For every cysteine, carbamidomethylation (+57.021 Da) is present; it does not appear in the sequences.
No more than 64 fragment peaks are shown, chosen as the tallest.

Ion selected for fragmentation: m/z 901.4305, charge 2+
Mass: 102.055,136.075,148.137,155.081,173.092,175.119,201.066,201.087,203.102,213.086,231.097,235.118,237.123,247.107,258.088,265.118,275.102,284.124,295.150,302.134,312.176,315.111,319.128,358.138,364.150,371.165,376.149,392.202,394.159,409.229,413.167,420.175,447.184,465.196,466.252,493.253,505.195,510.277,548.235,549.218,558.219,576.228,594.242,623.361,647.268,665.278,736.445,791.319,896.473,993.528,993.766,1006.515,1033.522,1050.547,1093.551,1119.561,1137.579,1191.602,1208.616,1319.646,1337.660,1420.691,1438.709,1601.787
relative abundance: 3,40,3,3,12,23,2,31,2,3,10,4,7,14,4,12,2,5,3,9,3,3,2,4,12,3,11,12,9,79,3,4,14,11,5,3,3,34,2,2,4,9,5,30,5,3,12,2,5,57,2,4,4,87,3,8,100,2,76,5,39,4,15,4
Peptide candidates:
#1 AEYTEASGPCILTPHR (confidence 99%)
Modified residues: only the fixed ones; Elemental formula: C77H120N22O26S; Calculated mass: 1800.8465 Da; Mass error: -0.0 ppm; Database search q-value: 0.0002; Neutral mass: 1800.846 Da; Residues whose order the peaks leave open: A1-E2
Interpreted peaks: y10 1137.579; y9 1050.547; y3 409.229; y11 1208.616; y8 993.528; imm. Y 136.075; y12 1337.660; y4 510.277; b2 201.087; y5 623.361; y1 175.119; y13 1438.709; b4-H2O 447.184; YT-H2O internal 247.107; a2 173.092; y6 736.445; y3-NH3 392.202; YT internal 265.118; b3 364.150; EYT-H2O internal 376.149; b4 465.196; TE internal 231.097; TEA internal 302.134; b5-H2O 576.228; EYT internal 394.159; y10-H2O 1119.561; YT-CO internal 237.123; TEA-H2O internal 284.124; y7 896.473; b5 594.242; y12-H2O 1319.646; b6-H2O 647.268; y9-NH3 1033.522; PH internal 235.118; y13-H2O 1420.691; PC internal 258.088; y2-NH3 295.150; y4-NH3 493.253; GP internal 155.081; b6 665.278; imm. E 102.055; TE-H2O internal 213.086; y2 312.176; GPC internal 315.111; TE-CO internal 203.102; y11-NH3 1191.602; b8-H2O 791.319

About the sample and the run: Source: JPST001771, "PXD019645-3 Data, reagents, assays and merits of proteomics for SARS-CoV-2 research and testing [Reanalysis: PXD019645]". Conditions of this sample: material: cells. Peptides were produced with trypsin as the protease. Acquired on Orbitrap Fusion Lumos.